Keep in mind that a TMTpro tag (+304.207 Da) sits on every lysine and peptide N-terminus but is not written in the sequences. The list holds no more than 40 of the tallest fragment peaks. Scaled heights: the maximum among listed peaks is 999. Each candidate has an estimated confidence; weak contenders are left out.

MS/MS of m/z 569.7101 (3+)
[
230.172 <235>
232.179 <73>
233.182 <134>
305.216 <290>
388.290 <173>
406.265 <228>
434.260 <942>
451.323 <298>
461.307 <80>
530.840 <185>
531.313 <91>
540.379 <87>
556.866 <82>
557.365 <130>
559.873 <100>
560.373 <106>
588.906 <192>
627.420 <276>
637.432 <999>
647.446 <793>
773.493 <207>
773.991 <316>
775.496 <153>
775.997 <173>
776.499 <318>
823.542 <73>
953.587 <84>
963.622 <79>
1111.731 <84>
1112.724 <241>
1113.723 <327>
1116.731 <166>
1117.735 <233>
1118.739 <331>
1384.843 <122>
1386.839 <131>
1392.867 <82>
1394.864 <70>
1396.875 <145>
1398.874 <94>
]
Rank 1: EPPKPVK (prob. 99%)
Modified residues: only the fixed ones | Formula: C61[13C]21H138N12[15N]6O19 | Calculated monoisotopic mass: 1706.0912 Da | Matched intensity: 50% | Bonds covered: 5 of 6 | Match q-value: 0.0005 | Organism: Mus musculus | Neutral mass: 1706.108 Da
Ion assignments: 637.432 (y6^2), 434.260 (b1), 647.446 (y3), 451.323 (y1), 305.216 (tag ion), 627.420 (internal PPK), 406.265 (a1), 588.906 (y5^2), 530.840 (b4^2), 531.313 (b2), 540.379 (y4^2), 823.542 (internal PPKPV)

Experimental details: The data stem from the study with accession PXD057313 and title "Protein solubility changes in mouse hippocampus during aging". In terms of species, the sample is from Mus musculus. Sample conditions: run type: fraction series; material: hippocampus; fraction: 6. Proteolysis was carried out with trypsin. Fragmentation: HCD; instrument: Orbitrap Exploris 480.